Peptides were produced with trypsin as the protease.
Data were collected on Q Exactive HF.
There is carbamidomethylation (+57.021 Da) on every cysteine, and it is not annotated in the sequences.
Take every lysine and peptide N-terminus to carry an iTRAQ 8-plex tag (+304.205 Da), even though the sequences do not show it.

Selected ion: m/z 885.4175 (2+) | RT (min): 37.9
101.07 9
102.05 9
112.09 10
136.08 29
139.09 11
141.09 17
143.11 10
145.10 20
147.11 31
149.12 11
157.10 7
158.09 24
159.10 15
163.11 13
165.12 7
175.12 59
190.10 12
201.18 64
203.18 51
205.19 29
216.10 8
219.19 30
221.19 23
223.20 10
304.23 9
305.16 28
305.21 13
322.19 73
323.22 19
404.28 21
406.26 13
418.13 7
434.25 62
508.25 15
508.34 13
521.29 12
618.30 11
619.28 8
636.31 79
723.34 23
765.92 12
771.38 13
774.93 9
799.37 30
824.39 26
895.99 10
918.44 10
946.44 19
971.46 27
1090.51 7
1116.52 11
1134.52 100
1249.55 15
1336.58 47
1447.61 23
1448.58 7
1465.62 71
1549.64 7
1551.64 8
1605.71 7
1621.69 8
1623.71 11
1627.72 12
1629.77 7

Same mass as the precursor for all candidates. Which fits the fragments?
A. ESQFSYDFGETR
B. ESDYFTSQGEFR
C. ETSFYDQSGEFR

The answer is B. Matches among the b and y ions: 5 for A, 14 for B and 6 for C.

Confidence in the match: 0.99
Peak labels:
  1134.52 b7
  636.31 b3
  322.19 y2
  434.25 b1
  175.12 y1
  1336.58 y11
  799.37 b4
  136.08 Imm-Y
  305.16 y2-NH3
  971.46 y8
  824.39 y7
  158.09 y1-NH3
  723.34 y6
  946.44 b5
  508.25 y4
  1249.55 y10
  406.26 a1
  771.38 a4
  521.29 b2
  618.30 b3-H2O
  1116.52 b7-H2O
  112.09 Imm-R-NH3
  918.44 a5
  102.05 Imm-E
  101.07 Imm-Q
  216.10 int SQ